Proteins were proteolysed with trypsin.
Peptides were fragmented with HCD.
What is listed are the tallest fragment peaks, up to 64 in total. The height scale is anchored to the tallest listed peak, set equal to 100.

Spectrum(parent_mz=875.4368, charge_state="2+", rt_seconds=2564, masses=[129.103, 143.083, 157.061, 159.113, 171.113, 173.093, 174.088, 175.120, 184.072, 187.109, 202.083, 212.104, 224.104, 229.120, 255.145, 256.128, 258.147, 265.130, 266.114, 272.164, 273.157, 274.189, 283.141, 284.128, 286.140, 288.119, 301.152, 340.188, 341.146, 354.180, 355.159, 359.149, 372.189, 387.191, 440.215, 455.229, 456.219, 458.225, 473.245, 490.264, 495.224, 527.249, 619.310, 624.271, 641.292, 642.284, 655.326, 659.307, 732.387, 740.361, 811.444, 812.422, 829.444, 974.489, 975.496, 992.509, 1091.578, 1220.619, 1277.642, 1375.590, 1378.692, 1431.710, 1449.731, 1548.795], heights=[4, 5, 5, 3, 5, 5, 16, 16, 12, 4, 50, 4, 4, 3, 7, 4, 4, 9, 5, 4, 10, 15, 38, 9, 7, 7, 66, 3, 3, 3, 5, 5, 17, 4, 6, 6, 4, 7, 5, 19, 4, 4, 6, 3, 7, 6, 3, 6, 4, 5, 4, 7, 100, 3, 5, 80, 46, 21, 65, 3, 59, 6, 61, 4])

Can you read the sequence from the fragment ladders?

From precursor m/z 875.4368 and charge 2+, the neutral mass comes to 1748.859 Da.

y ladder (C-terminus first), start = water + proton (19.018):
y1 175.120: +156.102 = R
y2 274.189: +99.069 = V
y4 490.264: +216.075 = a gap that could be C + L/I, or D + T, or E + S
y5 619.310: +129.046 = E
y6 732.387: +113.077 = L/I
y7 829.444: +97.057 = P
y8 992.509: +163.065 = Y
y9 1091.578: +99.069 = V
y10 1220.619: +129.041 = E
y11 1277.642: +57.023 = G
y12 1378.692: +101.050 = T
y13 1449.731: +71.039 = A
y14 1548.795: +99.064 = V
The gap from the last y ion to the whole peptide (MH+) is 201.07, which corresponds to a gap that could be N + S

b series read N-terminus first; origin at a proton (1.007):
b2 202.083: +201.076 = a gap that could be N + S
b3 301.152: +99.069 = V
b4 372.189: +71.037 = A
b(n) 659.307: +287.118 = a gap that could be T + W

Result: [201.076]VATGEVYPLE[216.075]VR, incomplete where a mass is shown. Mass does not tell L from I, so L stands for either.

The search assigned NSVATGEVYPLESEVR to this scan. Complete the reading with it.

The gap of 201.076 is NS, calculated 201.075.
The gap of 216.075 is SE, calculated 216.075.
Whole peptide: calculated 1748.858 Da, measured 1748.859.

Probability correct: 99%
Labelled peaks: SV-CO internal = 159.113; VA internal = 171.113; AT internal = 173.093; a2 = 174.088; y1 = 175.120; b2-H2O = 184.072; SV internal = 187.109; b2 = 202.083; EV internal = 229.120; SVA internal = 258.147; VAT internal = 272.164; a3 = 273.157; y2 = 274.189; b3-H2O = 283.141; b3-NH3 = 284.128; GEV internal = 286.140; TGE internal = 288.119; b3 = 301.152; PLE internal = 340.188; b4-H2O = 354.180; b4-NH3 = 355.159; b4 = 372.189; TGEV internal = 387.191; b5-H2O = 455.229; y4 = 490.264; y5 = 619.310; b7-H2O = 641.292; b7 = 659.307; y6 = 732.387; b8-H2O = 740.361; y7-NH3 = 812.422; y7 = 829.444; y8-H2O = 974.489; y8 = 992.509; y9 = 1091.578; y10 = 1220.619; y11 = 1277.642; y12 = 1378.692; y13-H2O = 1431.710; y13 = 1449.731; y14 = 1548.795